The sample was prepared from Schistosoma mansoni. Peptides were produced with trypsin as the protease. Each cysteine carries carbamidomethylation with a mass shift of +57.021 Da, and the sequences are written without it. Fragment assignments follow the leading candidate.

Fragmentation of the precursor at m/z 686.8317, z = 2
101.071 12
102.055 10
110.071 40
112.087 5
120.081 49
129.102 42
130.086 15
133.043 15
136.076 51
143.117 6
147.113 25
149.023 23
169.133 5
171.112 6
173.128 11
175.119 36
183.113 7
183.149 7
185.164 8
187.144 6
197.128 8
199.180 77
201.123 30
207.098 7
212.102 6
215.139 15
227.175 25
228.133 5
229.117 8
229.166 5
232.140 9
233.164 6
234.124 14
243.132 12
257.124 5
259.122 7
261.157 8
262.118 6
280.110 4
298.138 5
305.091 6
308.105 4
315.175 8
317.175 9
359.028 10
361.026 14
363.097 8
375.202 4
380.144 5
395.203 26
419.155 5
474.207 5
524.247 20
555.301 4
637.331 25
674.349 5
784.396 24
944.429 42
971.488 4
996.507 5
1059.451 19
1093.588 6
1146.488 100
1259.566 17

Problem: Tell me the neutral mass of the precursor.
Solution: 1371.649 Da, from (m/z − 1.00728) × 2.

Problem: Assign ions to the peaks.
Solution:
175.119,y1 +R
232.140,y2 +G
395.203,y3 +Y
524.247,y4 +E
637.331,y5 +L
784.396,y6 +F
944.429,y7 +C
1059.451,y8 +D
1146.488,y9 +S
1259.566,y10 +L
227.175,b2 +IL
199.180,a2
173.128,internal LS-CO
183.113,internal LS-H2O
201.123,internal LS
215.139,internal LE-CO
233.164,internal FL-CO
243.132,internal LE
261.157,internal FL
280.110,internal CF-CO
308.105,internal CF
363.097,internal SDC
102.055,imm(E)
112.087,imm(R-NH3)
120.081,imm(F)
133.043,imm(C(cam))
136.076,imm(Y)

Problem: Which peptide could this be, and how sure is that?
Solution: ILSDCFLEYGR (confidence 99%)

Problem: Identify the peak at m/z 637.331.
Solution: m/z 637.331, ion y5, the last 5 residues (LEYGR), charge 1+.

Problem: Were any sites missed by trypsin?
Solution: No.